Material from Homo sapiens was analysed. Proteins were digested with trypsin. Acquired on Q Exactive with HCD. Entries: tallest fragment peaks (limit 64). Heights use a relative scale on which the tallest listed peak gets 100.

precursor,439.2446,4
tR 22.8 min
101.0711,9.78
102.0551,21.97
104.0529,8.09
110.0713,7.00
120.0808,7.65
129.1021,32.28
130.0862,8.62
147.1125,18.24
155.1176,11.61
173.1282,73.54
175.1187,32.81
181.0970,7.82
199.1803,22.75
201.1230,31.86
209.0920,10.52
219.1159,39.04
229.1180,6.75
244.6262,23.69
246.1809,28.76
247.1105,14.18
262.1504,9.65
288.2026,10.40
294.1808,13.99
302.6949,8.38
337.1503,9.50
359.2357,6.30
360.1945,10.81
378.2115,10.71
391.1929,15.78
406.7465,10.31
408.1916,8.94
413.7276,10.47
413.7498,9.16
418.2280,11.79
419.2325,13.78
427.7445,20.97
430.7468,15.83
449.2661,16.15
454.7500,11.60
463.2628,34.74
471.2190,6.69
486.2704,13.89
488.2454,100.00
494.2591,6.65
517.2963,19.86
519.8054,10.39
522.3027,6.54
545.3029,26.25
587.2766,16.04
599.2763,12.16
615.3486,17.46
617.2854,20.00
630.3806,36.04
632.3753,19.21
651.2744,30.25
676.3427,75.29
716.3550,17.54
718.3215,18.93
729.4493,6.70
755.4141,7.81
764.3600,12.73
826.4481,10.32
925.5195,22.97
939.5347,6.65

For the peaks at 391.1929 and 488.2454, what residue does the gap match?
Gap of 97.0525 observed, consistent with residue mass 97.0528 for proline (P).

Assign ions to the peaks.
102.06 is imm(E), 175.12 is y1, 244.63 is y4^2+, 378.21 is b7^2+, 391.19 is y3, 419.23 is b8-17^2+, 427.74 is b8^2+, 454.75 is b9-17^2+, 463.26 is b9^2+, 471.22 is y4-17, 488.25 is y4, 519.81 is b10^2+, 599.28 is y5-18, 617.29 is y5, 716.36 is y6, 755.41 is b7, 925.52 is b9

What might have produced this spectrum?
RKVGAENVAIVEPSER (prob. 99%)

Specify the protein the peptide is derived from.
Sulfide:quinone oxidoreductase, mitochondrial (SQOR, Q9Y6N5), residues 64 to 79.